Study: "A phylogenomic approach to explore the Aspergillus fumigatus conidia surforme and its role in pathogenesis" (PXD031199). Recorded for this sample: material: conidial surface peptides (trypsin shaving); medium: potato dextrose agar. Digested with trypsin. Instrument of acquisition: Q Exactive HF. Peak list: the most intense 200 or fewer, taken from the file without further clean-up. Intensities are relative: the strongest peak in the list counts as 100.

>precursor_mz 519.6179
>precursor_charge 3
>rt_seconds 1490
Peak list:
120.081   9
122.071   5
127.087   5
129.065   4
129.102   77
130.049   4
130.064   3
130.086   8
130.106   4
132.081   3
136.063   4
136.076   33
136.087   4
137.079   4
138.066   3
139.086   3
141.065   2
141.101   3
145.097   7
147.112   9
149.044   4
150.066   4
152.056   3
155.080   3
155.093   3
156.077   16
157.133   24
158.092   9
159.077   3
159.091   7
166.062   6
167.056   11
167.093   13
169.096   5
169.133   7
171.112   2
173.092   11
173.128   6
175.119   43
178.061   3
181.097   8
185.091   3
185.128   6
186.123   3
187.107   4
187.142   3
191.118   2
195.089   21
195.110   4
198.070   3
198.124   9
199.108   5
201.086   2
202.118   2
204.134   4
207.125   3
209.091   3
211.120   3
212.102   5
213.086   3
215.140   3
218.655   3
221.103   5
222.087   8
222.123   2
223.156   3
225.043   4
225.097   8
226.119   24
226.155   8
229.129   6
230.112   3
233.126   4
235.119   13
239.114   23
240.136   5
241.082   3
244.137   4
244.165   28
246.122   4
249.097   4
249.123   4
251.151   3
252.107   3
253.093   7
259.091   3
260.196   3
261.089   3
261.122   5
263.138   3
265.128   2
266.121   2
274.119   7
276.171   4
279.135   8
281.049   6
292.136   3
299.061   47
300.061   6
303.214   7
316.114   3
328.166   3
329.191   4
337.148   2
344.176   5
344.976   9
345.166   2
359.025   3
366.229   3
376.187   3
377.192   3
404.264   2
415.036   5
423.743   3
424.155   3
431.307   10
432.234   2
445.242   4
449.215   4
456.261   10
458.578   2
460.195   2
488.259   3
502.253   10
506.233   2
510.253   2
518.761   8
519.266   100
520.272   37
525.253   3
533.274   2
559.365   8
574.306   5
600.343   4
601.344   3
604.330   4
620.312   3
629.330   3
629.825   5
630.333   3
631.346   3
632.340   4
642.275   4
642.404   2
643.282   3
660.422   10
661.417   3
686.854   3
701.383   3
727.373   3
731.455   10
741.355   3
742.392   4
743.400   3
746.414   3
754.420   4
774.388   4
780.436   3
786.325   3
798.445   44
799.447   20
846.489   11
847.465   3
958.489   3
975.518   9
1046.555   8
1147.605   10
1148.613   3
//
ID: ALPQTAEDATQKKR
Assignment confidence: near certain
Elemental formula: C65H113N21O23
Calculated monoisotopic mass: 1555.8318 Da
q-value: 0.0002
Precursor neutral mass: 1555.832 Da
Order not fixed by the main ion series: A1-L2, P3-Q4
Fragment matches: a2 157.133, y1-NH3 158.092, y1 175.119, b2 185.128, y2 303.214, internal-AED 316.114, y6++ 366.229, y7++ 423.743, y3 431.307, y8++ 488.259, y4 559.365, y10++ 574.306, y11-H2O++ 629.330, y11-NH3++ 629.825, internal-PQTAED 642.275, y5-H2O 642.404, internal-PQTAED iso1 643.282, y5 660.422, y12++ 686.854, y6 731.455, y7 846.489, y8-NH3 958.489, y8 975.518, y9 1046.555, y10 1147.605, y10 iso1 1148.613